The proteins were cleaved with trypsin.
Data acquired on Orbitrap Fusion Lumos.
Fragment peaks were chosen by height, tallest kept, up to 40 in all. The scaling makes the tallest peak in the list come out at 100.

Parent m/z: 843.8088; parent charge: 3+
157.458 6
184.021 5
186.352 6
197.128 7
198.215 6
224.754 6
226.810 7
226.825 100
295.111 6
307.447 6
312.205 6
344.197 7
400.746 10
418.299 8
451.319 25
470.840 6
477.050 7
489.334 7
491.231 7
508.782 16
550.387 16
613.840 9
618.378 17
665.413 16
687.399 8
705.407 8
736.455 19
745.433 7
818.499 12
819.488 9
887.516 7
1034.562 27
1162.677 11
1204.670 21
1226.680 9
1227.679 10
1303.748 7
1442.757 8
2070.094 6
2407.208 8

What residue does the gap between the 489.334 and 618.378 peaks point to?
Between the peaks lies a gap of 129.044, matching glutamate (E), for which the residue mass is 129.043.

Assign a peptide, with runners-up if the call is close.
{"[+304.2071]-LAESLSEIGVPVFM[+15.9949]ADVK[+304.2071]": "99%"}

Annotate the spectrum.
197.128 int VP, 295.111 int FM[+15.9949], 344.197 int PVF, 418.299 b_1, 451.319 y_1, 489.334 b_2, 491.231 int PVFM[+15.9949], 550.387 y_2, 613.840 y_8²⁺, 618.378 b_3, 665.413 y_3, 687.399 b_4-H2O, 705.407 b_4, 736.455 y_4, 818.499 b_5, 819.488 y_5-CH4SO, 887.516 b_6-H2O, 1034.562 b_7, 1162.677 y_8-CH4SO, 1204.670 b_9, 1226.680 y_8, 1227.679 y_8 iso1, 1303.748 b_10